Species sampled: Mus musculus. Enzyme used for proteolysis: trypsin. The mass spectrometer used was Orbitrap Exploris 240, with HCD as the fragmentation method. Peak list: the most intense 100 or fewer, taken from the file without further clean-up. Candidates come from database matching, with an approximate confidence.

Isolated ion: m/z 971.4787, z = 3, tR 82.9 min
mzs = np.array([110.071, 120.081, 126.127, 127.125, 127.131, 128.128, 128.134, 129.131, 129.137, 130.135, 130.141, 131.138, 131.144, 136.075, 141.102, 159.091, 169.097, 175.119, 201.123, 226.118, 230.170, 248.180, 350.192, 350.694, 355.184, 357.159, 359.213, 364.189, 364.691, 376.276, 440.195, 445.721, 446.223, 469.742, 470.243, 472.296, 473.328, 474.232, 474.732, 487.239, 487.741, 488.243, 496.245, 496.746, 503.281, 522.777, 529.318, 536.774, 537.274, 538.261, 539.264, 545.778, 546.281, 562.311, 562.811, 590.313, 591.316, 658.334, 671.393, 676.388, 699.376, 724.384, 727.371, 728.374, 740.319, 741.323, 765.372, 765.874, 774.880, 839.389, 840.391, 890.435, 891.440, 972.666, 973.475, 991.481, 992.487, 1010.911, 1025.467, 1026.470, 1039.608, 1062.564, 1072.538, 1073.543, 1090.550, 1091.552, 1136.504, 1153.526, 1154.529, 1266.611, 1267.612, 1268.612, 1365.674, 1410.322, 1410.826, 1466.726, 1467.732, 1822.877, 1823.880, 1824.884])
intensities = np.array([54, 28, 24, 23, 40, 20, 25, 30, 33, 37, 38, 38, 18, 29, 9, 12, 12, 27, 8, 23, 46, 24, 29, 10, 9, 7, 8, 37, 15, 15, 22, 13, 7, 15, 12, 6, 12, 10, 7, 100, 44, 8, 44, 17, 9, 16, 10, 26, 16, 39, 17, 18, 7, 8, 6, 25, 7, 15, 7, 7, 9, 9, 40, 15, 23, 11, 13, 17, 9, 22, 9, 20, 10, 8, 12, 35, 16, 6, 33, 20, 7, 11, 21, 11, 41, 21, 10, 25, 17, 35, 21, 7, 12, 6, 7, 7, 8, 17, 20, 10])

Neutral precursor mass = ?
Subtract 1.00728 from the m/z and multiply the result by 3: 2911.414 Da.

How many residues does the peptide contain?
It contains 23 residues.

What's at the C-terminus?
Arginine [R].

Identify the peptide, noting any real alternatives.
- (tmt)-SWSHYTVPAGMTVIQWVSDFSER (prob. 99%)

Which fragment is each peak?
110.07 immonium H; 120.08 immonium F; 126.13 reporter ion; 127.13 reporter ion; 127.13 reporter ion; 128.13 reporter ion; 128.13 reporter ion; 129.13 reporter ion; 129.14 reporter ion; 130.14 reporter ion; 130.14 reporter ion; 131.14 reporter ion; 131.14 reporter ion; 136.08 immonium Y; 141.10 internal PA-28; 159.09 immonium W; 169.10 internal PA; 175.12 y1; 201.12 internal TV; 226.12 internal PAG; 230.17 cleaved tag; 355.18 b4-18^2; 357.16 internal PAGM; 364.19 b4^2; 364.69 b4^2 M+1; 445.72 b5^2; 446.22 b5^2 M+1; 487.24 b6-18^2; 487.74 b6-18^2 M+1; 488.24 b6-18^2 M+2; 496.25 b6^2; 496.75 b6^2 M+1; 503.28 b2; 536.77 b7-18^2; 537.27 b7-18^2 M+1; 538.26 y4; 539.26 y4 M+1; 545.78 b7^2; 546.28 b7^2 M+1; 590.31 b3; 591.32 b3 M+1; 658.33 b10^2; 699.38 a4; 727.37 b4; 728.37 b4 M+1; 740.32 y6; 741.32 y6 M+1; 765.37 b12-18^2; 765.87 b12-18^2 M+1; 839.39 y7; 840.39 y7 M+1; 890.44 b5; 891.44 b5 M+1; 973.48 b6-18; 991.48 b6; 992.49 b6 M+1; 1025.47 y8; 1026.47 y8 M+1; 1072.54 b7-18; 1073.54 b7-18 M+1; 1090.55 b7; 1091.55 b7 M+1; 1136.50 y9-17; 1153.53 y9; 1154.53 y9 M+1; 1266.61 y10; 1267.61 y10 M+1; 1268.61 y10 M+2; 1365.67 y11; 1466.73 y12; 1467.73 y12 M+1; 1822.88 y16; 1823.88 y16 M+1; 1824.88 y16 M+2

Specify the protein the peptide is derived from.
Cytoplasmic dynein 1 heavy chain 1 (Dync1h1, Q9JHU4), residues 4461 to 4483.